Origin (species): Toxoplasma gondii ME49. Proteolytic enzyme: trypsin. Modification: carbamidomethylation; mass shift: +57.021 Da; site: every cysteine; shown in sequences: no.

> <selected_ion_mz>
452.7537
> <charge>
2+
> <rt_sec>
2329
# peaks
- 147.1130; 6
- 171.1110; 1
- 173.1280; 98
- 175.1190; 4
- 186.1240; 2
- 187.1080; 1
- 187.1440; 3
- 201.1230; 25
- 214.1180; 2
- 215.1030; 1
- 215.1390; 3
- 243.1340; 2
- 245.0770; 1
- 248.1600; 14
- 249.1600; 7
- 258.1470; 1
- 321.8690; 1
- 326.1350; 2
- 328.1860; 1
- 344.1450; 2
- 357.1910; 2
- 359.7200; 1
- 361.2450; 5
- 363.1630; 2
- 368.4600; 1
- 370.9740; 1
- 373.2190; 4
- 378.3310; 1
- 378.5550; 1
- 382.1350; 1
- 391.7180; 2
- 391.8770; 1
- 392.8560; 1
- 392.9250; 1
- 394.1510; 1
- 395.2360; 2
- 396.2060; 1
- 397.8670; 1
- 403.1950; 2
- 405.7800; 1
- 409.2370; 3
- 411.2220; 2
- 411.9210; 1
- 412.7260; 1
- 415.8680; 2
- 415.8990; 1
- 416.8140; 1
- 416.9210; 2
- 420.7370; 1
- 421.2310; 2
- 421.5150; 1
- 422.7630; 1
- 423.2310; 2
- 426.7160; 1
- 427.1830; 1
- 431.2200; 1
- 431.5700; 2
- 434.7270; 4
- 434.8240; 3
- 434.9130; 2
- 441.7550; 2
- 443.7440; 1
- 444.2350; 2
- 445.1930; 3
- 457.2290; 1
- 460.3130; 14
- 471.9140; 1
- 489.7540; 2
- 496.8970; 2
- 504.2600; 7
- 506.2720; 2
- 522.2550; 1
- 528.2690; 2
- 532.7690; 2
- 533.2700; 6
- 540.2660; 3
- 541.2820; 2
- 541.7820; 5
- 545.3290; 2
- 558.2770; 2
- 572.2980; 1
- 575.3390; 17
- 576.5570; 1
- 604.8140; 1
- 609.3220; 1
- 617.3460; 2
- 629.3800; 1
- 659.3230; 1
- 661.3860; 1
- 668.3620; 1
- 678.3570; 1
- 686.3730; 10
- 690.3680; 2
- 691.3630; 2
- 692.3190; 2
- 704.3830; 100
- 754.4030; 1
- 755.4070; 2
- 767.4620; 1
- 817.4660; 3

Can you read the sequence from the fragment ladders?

Charge 2+ and m/z 452.7537 put the neutral mass of the precursor at 903.493 Da.

y series (read from the C-terminus; start 19.018, water plus a proton):
y1 147.1130: +128.0952 = K
y2 248.1600: +101.0470 = T
y3 361.2450: +113.0850 = L/I
y4 460.3130: +99.0680 = V
y5 575.3390: +115.0260 = D
y6 704.3830: +129.0440 = E
y7 817.4660: +113.0830 = L/I
Gap between the last y ion and the whole peptide (MH+): 87.03 = S

Take a proton (1.007) as the start and read the b series from the N-terminus:
b2 201.1230: +200.1157 = maybe L/I + S, or T + V; order not shown
b4 445.1930: +244.0700 = maybe D + E, or M(+15.99) + P; order not shown

Result: SLEDVLTK, 903.491 Da (calculated). Caveat: nothing in these steps tells L from I.

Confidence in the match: confident, 99%
Fragment matches: y1 = 147.1130, y2 = 248.1600, y3 = 361.2450, y4 = 460.3130, y5 = 575.3390, y6 = 704.3830, y7 = 817.4660, y7^2 = 409.2370, b2 = 201.1230, b4 = 445.1930, y6-18 = 686.3730, b4-18 = 427.1830, a2 = 173.1280, precursor-18^2 = 443.7440, precursor-17^2 = 444.2350, int DV-28 = 187.1080, int LT-28 = 187.1440, int DV = 215.1030, int LT = 215.1390, int LE = 243.1340, int ED = 245.0770, int EDV-18 = 326.1350, int DVL = 328.1860, int EDV = 344.1450, int LEDV = 457.2290
Further peaks fit a co-eluting peptide: YINVNHLMPTR (3+), giving y1 = 175.1190, y3 = 373.2190, y4 = 504.2600, y5 = 617.3460, y6 = 754.4030